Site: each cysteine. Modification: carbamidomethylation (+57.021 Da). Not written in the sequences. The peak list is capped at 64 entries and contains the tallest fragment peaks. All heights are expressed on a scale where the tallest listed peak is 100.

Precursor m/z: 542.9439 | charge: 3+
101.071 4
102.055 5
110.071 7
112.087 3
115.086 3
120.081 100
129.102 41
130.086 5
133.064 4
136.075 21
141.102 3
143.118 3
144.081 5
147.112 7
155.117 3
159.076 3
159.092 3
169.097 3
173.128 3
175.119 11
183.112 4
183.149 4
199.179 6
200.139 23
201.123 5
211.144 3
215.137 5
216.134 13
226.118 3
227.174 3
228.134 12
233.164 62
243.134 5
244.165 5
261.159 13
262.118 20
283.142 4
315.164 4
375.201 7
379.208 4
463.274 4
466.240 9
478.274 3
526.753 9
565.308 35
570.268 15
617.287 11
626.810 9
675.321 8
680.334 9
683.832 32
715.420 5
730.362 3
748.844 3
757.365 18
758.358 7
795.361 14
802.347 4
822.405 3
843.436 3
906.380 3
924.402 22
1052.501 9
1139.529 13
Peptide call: LFNLSKEDDVRQY
Estimated probability: 99%
PTMs: none; Precursor mass error: +3.0 ppm; Matched intensity: 72%; Cleavages seen: 10 of 12; Protein: Small ribosomal subunit protein eS6 (RPS6, P62753); Location: 144-156; Neutral mass: 1625.810 Da; Residues whose order the peaks leave open: R11-Y13
Assigned peaks:
466.240 y3
565.308 y4
680.334 y5
795.361 y6
924.402 y7
1052.501 y8
526.753 y8 2+
1139.529 y9
570.268 y9 2+
626.810 y10 2+
683.832 y11 2+
757.365 y12 2+
261.159 b2
375.201 b3
675.321 y11-NH3 2+
233.164 a2
173.128 LS-CO internal
183.112 LS-H2O internal
200.139 NL-CO internal
201.123 LS internal
216.134 SK internal
228.134 NL internal
262.118 FN internal
315.164 NLS internal
101.071 Imm-Q
102.055 Imm-E
112.087 Imm-R-NH3
120.081 Imm-F
136.075 Imm-Y

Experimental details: The sample derives from Homo sapiens. Acquired with HCD fragmentation.